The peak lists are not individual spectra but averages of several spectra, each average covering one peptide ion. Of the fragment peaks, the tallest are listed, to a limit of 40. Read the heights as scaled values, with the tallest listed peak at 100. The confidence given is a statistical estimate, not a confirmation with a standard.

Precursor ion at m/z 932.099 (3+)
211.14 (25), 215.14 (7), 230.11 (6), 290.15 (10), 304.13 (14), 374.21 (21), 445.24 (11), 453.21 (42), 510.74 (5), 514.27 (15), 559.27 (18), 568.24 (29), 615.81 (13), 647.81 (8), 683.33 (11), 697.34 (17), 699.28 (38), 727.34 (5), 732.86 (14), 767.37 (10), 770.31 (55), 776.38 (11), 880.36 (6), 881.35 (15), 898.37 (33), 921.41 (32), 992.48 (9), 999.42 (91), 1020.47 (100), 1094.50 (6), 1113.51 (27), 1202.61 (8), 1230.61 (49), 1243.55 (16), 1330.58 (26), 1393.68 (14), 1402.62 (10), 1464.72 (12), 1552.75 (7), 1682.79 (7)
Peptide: SENAYRAEVPLYASMLTQAMDYDR (very high, 99%)
Mods: none; Matched intensity: 89%; Source protein: Antigen 43 (flu, P39180); Organism: Escherichia coli; Residues the ladder does not order: S1-E8, D23-R24
Fragment assignments: y2 (290.15), y3 (453.21), y4 (568.24), y5 (699.28), y6 (770.31), y7 (898.37), y8 (999.42), y10 (1243.55), y11 (1330.58), b8 (921.41), b9 (1020.47), b9^2 (510.74), b10^2 (559.27), b11 (1230.61), b11^2 (615.81), b12 (1393.68), b12^2 (697.34), b13 (1464.72), b13^2 (732.86), b14^2 (776.38), b15 (1682.79), y7-18 (880.36), y7-17 (881.35), y9-18 (1094.50), b14-18^2 (767.37), a9 (992.48), a11 (1202.61), internal PL (211.14), internal LT (215.14), internal TQ (230.11), internal PLY (374.21), internal PLYA (445.24)

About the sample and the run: Sampled organism(s): Escherichia coli. The method of fragmentation was HCD.